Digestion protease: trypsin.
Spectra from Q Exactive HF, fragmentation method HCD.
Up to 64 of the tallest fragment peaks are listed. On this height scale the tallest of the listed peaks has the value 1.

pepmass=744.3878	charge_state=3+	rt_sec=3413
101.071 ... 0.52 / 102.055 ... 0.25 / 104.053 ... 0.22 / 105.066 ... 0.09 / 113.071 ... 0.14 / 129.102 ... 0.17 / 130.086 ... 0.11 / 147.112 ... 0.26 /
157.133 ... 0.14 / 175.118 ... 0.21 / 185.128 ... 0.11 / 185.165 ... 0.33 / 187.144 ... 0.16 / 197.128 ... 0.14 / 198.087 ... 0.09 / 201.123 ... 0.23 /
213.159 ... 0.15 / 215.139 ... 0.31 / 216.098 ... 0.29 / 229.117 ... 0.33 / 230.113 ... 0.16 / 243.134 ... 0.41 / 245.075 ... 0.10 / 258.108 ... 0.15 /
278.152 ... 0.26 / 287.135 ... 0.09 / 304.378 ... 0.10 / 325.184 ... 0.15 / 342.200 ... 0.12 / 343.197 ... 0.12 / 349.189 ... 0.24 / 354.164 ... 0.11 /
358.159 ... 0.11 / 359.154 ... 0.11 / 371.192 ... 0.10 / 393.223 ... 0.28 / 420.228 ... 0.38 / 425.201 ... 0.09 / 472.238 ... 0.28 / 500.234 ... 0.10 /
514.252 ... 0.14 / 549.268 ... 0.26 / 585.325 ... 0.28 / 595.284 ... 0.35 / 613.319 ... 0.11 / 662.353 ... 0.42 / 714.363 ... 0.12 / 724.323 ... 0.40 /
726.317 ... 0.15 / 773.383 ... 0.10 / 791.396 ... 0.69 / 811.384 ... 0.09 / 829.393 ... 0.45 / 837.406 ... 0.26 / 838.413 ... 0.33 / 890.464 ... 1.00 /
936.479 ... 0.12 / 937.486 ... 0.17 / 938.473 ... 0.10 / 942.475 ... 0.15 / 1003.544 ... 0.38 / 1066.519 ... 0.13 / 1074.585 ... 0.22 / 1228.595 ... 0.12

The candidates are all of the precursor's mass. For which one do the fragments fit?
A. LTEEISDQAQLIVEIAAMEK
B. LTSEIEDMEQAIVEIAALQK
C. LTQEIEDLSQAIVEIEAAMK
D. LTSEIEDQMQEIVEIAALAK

Choose C, LTQEIEDLSQAIVEIEAAMK. The number of matched b and y ions is 8 for A, 2 for B, 18 for C and 2 for D.

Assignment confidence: 99%
Identified fragments: {"890.46": "y8", "791.40": "y7", "101.07": "Imm-Q", "829.39": "b7", "662.35": "y6", "243.13": "EI internal", "420.23": "y4", "1003.54": "y9", "185.17": "IV-CO internal", "229.12": "DL internal", "215.14": "b2", "216.10": "SQ internal", "585.33": "b5", "472.24": "b4", "278.15": "y2", "147.11": "y1", "549.27": "y5", "102.06": "Imm-E", "349.19": "y3", "201.12": "LS internal", "1074.59": "y10", "104.05": "Imm-M", "129.10": "y1-H2O", "187.14": "a2", "230.11": "TQ internal", "213.16": "IV internal", "258.11": "QE internal", "325.18": "b3-H2O", "942.48": "b8", "157.13": "AI-CO internal", "197.13": "b2-H2O", "342.20": "IVE internal", "1228.60": "b11", "714.36": "b6", "343.20": "b3", "358.16": "IED internal", "130.09": "y1-NH3", "185.13": "AI internal", "359.15": "TQE internal", "773.38": "y7-H2O", "500.23": "QEIE internal", "245.08": "ED internal", "371.19": "QEI internal", "198.09": "SQ-H2O internal", "811.38": "b7-H2O", "287.14": "SQA internal"}
Another precursor seems to contribute: GMGGESGGVIGM(ox)LEVIESDFAR, 3+, precursor 743.02. Ions: y1 175.12, y3 393.22, y5 595.28, y6 724.32, y7 837.41, y8 936.48